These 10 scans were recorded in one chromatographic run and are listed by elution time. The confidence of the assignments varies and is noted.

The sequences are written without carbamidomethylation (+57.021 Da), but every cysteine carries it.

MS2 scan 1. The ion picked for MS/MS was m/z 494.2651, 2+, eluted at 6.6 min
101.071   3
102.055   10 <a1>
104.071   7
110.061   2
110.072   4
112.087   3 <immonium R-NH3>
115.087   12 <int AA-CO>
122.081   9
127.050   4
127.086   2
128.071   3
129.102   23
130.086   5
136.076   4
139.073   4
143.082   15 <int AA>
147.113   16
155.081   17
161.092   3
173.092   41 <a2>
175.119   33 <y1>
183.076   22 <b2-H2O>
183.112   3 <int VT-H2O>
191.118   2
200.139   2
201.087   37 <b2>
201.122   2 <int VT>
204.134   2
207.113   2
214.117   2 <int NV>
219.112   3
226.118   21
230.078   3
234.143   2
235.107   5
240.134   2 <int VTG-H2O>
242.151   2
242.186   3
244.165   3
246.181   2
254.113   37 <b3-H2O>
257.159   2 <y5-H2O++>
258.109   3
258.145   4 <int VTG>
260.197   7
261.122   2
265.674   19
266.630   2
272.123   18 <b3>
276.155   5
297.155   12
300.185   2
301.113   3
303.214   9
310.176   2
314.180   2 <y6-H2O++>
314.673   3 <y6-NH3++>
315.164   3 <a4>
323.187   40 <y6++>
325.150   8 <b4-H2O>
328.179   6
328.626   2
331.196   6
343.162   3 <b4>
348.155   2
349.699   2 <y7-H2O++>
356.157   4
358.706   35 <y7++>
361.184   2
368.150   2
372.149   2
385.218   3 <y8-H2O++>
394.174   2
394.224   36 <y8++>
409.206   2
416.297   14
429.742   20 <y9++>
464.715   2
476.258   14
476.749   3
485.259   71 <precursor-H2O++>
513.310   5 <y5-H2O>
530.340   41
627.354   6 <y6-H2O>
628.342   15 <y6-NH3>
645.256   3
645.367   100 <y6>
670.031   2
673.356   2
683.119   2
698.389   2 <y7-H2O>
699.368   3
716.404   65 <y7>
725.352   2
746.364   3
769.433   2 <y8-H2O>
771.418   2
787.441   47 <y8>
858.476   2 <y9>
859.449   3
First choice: EAAANVVTGR
Assignment confidence: moderate, 65%
Precursor neutral mass: 986.516 Da

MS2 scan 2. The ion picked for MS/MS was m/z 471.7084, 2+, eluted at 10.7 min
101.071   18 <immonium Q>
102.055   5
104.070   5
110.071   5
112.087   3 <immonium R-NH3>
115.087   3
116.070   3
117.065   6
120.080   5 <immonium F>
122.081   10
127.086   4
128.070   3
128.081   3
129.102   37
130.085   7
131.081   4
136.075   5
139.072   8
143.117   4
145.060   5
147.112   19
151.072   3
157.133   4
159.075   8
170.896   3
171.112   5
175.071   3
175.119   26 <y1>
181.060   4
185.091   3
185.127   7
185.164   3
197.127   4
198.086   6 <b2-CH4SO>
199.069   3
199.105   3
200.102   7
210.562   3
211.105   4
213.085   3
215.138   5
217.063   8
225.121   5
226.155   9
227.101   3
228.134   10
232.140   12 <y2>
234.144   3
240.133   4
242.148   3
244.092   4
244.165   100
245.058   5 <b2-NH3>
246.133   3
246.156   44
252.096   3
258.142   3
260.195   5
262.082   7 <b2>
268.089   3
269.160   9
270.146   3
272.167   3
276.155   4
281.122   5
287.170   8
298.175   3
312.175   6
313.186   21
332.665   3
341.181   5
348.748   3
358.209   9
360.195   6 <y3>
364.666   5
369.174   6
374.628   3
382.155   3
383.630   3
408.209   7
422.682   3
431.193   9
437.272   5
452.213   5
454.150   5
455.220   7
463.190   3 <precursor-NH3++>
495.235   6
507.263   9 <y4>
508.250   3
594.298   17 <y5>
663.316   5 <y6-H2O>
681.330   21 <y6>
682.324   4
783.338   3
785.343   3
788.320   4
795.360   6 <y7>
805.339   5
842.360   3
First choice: M(+15.99)NSSFQGR
Assignment confidence: very strong, 99%
Modified residues: oxidation on M1; Error: -0.3 ppm; Explained intensity: 20%; Precursor neutral mass: 941.402 Da

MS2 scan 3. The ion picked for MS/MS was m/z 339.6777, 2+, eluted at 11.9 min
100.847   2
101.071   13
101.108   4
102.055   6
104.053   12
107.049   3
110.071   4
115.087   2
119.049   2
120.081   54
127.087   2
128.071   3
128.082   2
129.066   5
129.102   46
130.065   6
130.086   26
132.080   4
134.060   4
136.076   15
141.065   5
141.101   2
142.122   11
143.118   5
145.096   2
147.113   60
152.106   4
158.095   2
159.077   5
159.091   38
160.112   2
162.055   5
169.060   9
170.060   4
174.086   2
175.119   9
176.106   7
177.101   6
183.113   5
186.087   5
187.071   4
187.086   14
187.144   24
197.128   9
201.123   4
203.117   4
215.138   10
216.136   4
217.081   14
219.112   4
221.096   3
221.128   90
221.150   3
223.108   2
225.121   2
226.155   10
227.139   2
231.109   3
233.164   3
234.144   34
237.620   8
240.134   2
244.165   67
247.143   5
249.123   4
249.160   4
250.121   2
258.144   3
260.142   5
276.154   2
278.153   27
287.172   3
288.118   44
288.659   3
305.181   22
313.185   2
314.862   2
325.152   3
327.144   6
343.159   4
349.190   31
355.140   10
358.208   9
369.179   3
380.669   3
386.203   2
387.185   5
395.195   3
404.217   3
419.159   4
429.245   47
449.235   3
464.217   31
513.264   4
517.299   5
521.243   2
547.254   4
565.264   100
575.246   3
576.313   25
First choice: no reliable match
Precursor neutral mass: 677.341 Da

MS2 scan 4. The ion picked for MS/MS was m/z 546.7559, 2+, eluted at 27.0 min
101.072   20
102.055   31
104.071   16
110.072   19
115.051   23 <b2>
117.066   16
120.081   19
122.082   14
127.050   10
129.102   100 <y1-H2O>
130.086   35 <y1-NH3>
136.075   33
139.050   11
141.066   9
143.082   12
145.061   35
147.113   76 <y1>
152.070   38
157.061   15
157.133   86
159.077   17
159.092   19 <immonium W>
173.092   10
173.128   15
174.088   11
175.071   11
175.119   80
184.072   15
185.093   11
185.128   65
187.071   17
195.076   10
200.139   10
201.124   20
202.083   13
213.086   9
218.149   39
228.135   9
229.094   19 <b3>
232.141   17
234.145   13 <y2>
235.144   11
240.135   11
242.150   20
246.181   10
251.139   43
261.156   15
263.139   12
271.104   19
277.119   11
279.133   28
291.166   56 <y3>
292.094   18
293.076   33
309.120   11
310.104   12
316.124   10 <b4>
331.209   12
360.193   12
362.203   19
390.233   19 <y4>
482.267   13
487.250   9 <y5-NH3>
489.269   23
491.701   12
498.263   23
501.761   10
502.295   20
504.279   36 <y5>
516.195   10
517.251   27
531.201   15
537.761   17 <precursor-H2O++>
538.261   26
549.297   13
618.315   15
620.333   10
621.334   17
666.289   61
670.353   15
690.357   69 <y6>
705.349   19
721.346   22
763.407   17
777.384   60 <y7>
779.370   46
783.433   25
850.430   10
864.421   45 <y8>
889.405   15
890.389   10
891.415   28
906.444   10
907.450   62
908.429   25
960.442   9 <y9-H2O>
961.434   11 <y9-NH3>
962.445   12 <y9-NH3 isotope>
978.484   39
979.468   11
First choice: GGNSSWNVGSK
Assignment confidence: very strong, 99%
Modified residues: none; Error: -2.1 ppm; Explained intensity: 27%; Precursor neutral mass: 1091.497 Da

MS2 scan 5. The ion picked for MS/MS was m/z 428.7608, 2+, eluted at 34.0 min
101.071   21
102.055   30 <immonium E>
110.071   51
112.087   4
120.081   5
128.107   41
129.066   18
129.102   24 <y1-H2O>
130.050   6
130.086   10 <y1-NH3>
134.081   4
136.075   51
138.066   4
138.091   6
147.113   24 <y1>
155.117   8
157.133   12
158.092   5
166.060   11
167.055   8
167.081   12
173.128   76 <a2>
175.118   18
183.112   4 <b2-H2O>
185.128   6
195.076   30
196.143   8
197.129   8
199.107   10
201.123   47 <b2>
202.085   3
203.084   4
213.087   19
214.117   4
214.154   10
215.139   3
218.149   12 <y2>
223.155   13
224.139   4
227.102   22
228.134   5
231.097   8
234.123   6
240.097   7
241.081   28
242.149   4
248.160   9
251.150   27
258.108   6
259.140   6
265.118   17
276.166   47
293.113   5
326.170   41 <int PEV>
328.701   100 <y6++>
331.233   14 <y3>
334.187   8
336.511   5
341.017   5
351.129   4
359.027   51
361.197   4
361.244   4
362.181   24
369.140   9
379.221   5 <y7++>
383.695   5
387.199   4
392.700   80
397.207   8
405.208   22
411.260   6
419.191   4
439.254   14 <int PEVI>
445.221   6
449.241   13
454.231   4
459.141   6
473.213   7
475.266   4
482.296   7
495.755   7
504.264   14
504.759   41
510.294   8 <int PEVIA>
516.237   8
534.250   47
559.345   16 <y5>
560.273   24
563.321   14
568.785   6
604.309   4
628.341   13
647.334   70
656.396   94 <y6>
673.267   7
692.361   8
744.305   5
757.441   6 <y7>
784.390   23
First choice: VTPEVIAK
Assignment confidence: moderate, 80%
Precursor neutral mass: 855.507 Da

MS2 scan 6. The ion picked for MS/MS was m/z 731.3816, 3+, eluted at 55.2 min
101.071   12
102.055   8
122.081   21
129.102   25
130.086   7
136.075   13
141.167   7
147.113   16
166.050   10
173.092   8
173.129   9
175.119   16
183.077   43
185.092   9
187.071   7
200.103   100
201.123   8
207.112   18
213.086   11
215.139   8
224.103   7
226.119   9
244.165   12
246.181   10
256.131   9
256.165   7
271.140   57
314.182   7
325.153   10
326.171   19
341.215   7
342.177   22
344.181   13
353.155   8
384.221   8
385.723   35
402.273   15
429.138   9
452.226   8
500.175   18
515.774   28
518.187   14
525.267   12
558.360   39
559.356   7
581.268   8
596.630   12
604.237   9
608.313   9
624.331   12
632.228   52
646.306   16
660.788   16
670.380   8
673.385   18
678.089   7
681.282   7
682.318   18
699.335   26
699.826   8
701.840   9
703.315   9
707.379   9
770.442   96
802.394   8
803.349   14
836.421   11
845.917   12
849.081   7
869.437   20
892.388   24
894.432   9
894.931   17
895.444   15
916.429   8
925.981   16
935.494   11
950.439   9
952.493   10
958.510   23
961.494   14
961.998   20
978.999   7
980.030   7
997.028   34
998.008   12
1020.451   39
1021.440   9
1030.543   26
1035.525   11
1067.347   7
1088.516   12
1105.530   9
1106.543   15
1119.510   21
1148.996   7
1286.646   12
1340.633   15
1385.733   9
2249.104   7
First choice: unassigned
Precursor neutral mass: 2191.123 Da

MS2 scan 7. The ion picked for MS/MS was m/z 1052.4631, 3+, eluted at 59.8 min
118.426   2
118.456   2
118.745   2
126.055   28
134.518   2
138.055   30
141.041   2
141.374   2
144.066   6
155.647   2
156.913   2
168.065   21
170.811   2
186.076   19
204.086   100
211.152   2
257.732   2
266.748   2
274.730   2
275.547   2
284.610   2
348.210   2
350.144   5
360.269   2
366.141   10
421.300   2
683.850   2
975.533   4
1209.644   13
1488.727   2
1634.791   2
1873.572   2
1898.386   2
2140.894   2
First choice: unidentified
Precursor neutral mass: 3154.367 Da

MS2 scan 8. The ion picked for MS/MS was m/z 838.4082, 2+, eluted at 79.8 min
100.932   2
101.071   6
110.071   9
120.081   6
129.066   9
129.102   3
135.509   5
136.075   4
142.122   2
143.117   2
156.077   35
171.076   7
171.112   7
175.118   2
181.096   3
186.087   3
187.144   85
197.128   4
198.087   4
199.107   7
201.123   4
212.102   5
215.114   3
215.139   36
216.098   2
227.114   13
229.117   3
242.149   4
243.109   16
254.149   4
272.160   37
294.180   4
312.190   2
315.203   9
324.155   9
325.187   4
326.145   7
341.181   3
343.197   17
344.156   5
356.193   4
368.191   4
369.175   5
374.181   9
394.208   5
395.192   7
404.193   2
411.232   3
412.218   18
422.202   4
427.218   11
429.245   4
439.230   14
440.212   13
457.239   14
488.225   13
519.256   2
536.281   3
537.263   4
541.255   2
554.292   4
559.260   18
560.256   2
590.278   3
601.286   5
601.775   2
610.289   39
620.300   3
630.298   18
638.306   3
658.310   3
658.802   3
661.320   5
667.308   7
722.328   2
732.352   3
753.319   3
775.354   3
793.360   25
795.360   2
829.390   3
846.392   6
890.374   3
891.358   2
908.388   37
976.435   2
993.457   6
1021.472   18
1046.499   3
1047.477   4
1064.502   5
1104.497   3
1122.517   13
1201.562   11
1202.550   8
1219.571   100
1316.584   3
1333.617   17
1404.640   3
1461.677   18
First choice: no confident match
Precursor neutral mass: 1674.802 Da

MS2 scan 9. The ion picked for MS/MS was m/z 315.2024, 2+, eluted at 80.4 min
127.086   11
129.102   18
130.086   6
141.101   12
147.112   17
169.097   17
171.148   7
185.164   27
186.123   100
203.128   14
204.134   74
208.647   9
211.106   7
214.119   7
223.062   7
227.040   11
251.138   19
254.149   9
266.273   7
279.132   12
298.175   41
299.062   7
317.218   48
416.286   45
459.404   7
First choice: unknown
Precursor neutral mass: 628.390 Da

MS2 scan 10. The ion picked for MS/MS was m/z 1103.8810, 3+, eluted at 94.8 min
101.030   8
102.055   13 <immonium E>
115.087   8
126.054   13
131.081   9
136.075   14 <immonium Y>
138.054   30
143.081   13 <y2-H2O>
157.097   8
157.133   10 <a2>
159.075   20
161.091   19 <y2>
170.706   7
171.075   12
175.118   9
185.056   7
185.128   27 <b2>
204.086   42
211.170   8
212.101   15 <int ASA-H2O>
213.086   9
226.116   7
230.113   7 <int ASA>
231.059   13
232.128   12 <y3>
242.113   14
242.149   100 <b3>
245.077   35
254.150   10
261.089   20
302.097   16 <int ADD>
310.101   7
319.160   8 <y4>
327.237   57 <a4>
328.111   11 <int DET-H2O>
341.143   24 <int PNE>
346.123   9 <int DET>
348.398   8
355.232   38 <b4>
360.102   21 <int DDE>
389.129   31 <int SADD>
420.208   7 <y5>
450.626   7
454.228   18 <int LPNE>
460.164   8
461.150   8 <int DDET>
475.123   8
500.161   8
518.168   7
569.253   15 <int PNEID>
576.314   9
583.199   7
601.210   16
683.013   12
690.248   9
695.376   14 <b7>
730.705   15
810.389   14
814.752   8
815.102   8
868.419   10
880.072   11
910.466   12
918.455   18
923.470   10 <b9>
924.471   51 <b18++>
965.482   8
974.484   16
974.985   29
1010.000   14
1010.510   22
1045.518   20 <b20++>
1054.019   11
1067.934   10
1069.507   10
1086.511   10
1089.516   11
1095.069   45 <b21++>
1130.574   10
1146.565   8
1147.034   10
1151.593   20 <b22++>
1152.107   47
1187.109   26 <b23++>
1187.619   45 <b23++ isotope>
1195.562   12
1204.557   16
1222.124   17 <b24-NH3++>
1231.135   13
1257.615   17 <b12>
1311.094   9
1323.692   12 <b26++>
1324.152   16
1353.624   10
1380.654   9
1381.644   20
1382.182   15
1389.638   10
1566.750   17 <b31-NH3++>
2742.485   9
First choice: ALGLPNEIDGNYLSGVHPELVLASADDETSAAA
Assignment confidence: very strong, 98%
Modified residues: none; Error: +4.9 ppm; Explained intensity: 48%; Precursor neutral mass: 3308.621 Da

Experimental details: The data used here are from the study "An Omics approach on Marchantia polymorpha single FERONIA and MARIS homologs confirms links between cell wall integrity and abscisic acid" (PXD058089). The analysed material came from Marchantia polymorpha. Proteolysis was carried out with trypsin. Instrument: Q Exactive Plus (fragmentation by HCD).